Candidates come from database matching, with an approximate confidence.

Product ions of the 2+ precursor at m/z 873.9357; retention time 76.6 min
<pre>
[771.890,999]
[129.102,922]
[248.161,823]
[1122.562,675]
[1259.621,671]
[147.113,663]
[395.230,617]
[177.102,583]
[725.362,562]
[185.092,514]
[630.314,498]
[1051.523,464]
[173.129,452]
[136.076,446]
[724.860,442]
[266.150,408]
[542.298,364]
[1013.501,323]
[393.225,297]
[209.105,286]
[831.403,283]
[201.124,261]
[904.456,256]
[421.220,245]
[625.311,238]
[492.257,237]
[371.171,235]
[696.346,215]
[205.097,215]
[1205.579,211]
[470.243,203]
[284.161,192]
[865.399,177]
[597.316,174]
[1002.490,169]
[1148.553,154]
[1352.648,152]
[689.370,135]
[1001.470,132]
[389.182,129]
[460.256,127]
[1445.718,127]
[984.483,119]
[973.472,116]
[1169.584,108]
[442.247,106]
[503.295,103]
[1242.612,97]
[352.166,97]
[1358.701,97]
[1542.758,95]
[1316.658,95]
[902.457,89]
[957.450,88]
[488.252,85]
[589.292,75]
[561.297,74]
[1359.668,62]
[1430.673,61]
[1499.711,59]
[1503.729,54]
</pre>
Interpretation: GFPSVHAFNTFFFTK
Probability: 99%
Modifications: none
Calculated monoisotopic mass: 1745.8566 Da
Explained intensity: 71%
Bond coverage: 13 of 14
Measured neutral mass: 1745.857 Da
Order taken from the database: G1-F2
Assignments:
<pre>
[771.890,999] [y13++]
[129.102,922] [y1-H2O+]
[248.161,823] [y2+]
[1122.562,675] [y9+]
[1259.621,671] [y10+]
[147.113,663] [y1+]
[395.230,617] [y3+]
[177.102,583] [a2+]
[725.362,562] [none]
[185.092,514] [PS internal]
[630.314,498] [y10++]
[1051.523,464] [y8+]
[173.129,452] [none]
[136.076,446] [none]
[724.860,442] [none]
[266.150,408] [PSV-H2O internal]
[542.298,364] [y4+]
[1013.501,323] [none]
[393.225,297] [none]
[209.105,286] [HA internal]
[831.403,283] [none]
[201.124,261] [none]
[904.456,256] [y7+]
[421.220,245] [PSVH internal]
[625.311,238] [b6+]
[492.257,237] [PSVHA internal]
[371.171,235] [b4-H2O+]
[696.346,215] [b7+]
[205.097,215] [b2+]
[1205.579,211] [b11+]
[470.243,203] [b5-H2O+]
[284.161,192] [PSV internal]
[865.399,177] [none]
[597.316,174] [a6+]
[1002.490,169] [none]
[1148.553,154] [none]
[1352.648,152] [b12+]
[689.370,135] [y5+]
[1001.470,132] [none]
[389.182,129] [b4+]
[460.256,127] [a5+]
[1445.718,127] [y12+]
[984.483,119] [none]
[973.472,116] [none]
[1169.584,108] [none]
[442.247,106] [none]
[503.295,103] [none]
[1242.612,97] [none]
[352.166,97] [none]
[1358.701,97] [y11+]
[1542.758,95] [y13+]
[1316.658,95] [none]
[902.457,89] [none]
[957.450,88] [b9+]
[488.252,85] [b5+]
[589.292,75] [none]
[561.297,74] [none]
[1359.668,62] [none]
[1430.673,61] [none]
[1499.711,59] [b13+]
[1503.729,54] [none]
</pre>

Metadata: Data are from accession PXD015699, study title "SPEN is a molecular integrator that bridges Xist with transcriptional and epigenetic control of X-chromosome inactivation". In terms of species, the sample is from Mus musculus. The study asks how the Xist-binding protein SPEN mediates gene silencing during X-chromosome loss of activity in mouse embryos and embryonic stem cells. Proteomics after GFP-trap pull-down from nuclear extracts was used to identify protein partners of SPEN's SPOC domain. Sample details: material: nuclear extract; extract: GFP-trap immunoprecipitate. Proteolysis was carried out with trypsin. MS2 spectra: HCD, acquired on Q Exactive HF-X.